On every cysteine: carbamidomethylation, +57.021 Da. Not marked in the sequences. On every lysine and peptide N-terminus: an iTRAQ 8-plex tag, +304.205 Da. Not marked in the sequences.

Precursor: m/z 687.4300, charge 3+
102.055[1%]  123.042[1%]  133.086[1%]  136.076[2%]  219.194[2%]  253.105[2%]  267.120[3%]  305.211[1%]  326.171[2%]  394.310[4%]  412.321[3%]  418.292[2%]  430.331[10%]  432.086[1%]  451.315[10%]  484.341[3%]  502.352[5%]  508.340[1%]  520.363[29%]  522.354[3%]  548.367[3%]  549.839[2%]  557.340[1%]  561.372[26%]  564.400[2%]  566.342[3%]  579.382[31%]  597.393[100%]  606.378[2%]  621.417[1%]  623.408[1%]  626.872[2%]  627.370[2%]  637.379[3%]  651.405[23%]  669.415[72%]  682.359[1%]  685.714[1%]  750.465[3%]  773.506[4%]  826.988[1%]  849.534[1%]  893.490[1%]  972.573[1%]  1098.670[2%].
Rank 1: EILLPIDIVIADK
ID confidence: high
Next best: n/a
Theoretical neutral mass: 2059.2754 Da; Bond coverage: 7 of 12; Taxon: Phaeodactylum tricornutum
Fragment annotation: y1+ = 451.315, y2+ = 566.342, y3+ = 637.379, y4+ = 750.465, y5+ = 849.534, b4+ = 773.506, b7+ = 1098.670, immonium E = 102.055, tag ion = 305.211

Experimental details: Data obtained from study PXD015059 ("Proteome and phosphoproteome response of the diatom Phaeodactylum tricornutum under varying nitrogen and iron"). Organism(s): Phaeodactylum tricornutum. Sample details: material: cells. Cleavage enzyme: trypsin. Recorded on LTQ Orbitrap Velos.